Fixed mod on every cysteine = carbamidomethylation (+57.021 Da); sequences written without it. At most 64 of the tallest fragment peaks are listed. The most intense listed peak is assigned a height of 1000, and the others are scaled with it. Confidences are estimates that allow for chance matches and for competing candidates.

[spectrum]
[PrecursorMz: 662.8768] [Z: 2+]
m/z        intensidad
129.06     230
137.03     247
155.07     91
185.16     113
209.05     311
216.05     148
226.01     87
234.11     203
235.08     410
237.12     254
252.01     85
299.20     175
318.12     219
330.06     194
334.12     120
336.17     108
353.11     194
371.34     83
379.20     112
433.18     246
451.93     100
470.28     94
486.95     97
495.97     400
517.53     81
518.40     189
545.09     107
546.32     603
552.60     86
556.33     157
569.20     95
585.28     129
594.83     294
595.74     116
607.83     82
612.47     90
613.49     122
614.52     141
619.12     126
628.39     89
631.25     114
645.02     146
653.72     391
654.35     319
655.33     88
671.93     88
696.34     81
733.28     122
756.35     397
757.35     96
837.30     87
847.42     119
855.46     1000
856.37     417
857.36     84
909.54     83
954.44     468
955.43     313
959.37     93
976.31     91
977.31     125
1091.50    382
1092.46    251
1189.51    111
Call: K[Label:13C(6)15N(2)]PHVVTVAGENR[Label:13C(6)15N(4)]
P(correct): 0.99
Mods: a heavy SILAC label on K1 and a heavy SILAC label on R12; Source protein: Transcription elongation factor SPT6 (SUPT6H, Q7KZ85); Species: Homo sapiens; Measured neutral mass: 1323.739 Da; Order not fixed by the main ion series: A8-E10
Matched peaks:
y_1+ 185.16
b_2-H2O+ 216.05
b_2+ 234.11
y_2+ 299.20
b_3-H2O+ 353.11
b_3+ 371.34
b_4+ 470.28
y_10++ 546.32
y_5+ 556.33
b_5+ 569.20
y_11++ 594.83
prec-H2O++ 653.72
y_6+ 655.33
y_7+ 756.35
y_7+ iso1 757.35
y_8+ 855.46
y_8+ iso1 856.37
y_9+ 954.44
y_9+ iso1 955.43
y_10+ 1091.50
y_10+ iso1 1092.46

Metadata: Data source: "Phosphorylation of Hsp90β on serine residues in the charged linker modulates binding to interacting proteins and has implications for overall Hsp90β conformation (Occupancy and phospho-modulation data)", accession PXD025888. Organism of origin: Homo sapiens. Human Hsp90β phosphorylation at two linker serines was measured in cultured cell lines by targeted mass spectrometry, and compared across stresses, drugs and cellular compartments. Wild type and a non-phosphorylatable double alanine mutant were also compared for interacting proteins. The experiment used Orbitrap Fusion as its mass spectrometer. Low-resolution MS/MS; allow 0.5 m/z on fragment masses.